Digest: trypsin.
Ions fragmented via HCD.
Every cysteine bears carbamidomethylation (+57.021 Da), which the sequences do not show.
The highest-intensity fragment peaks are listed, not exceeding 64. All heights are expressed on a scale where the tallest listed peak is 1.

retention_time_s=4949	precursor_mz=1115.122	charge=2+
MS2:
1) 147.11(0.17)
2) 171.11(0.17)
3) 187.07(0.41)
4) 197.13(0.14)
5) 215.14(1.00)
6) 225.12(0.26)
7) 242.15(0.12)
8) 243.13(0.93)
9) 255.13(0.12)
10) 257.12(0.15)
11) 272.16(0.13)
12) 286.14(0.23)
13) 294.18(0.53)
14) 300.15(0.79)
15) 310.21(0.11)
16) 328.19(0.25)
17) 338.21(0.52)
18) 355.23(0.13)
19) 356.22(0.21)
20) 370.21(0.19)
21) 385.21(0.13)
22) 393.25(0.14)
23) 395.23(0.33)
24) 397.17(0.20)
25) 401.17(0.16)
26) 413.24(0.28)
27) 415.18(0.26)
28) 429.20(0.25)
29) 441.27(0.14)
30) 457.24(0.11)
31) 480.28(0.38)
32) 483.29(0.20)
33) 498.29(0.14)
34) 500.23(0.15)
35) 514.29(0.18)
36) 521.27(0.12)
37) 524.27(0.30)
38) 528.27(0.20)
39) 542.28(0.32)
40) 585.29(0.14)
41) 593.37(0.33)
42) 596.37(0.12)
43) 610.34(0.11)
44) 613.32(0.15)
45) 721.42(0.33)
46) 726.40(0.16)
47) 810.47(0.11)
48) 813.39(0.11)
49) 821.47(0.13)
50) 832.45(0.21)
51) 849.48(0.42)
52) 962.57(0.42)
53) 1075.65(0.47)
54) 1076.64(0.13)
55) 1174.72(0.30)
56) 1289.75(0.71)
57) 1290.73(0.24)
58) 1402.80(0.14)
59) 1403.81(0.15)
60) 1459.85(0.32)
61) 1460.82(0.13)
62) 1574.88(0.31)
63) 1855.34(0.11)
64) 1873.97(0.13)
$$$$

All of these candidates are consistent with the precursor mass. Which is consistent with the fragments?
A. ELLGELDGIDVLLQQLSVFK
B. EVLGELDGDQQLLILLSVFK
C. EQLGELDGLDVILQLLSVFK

Candidate A, ELLGELDGIDVLLQQLSVFK. Count the b and y ions that match: 17 for A, 7 for B and 5 for C.

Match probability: 99%
Fragment annotation: 147.11 y1, 294.18 y2, 393.25 y3, 480.28 y4, 593.37 y5, 721.42 y6, 849.48 y7, 962.57 y8, 1075.65 y9, 1174.72 y10, 1289.75 y11, 1459.85 y13, 1574.88 y14, 243.13 b2, 356.22 b3, 413.24 b4, 542.28 b5, 832.45 y7-NH3, 225.12 b2-H2O, 338.21 b3-H2O, 395.23 b4-H2O, 524.27 b5-H2O, 215.14 a2, 514.29 a5, 171.11 internal LG, 187.07 internal GE, 242.15 internal LQ, 257.12 internal QQ, 286.14 internal LDG, 300.15 internal LGE, 328.19 internal IDV, 355.23 internal LLQ, 370.21 internal LQQ, 385.21 internal GIDV, 401.17 internal DGID, 415.18 internal GELD, 441.27 internal IDVL, 457.24 internal QQLS, 483.29 internal LLQQ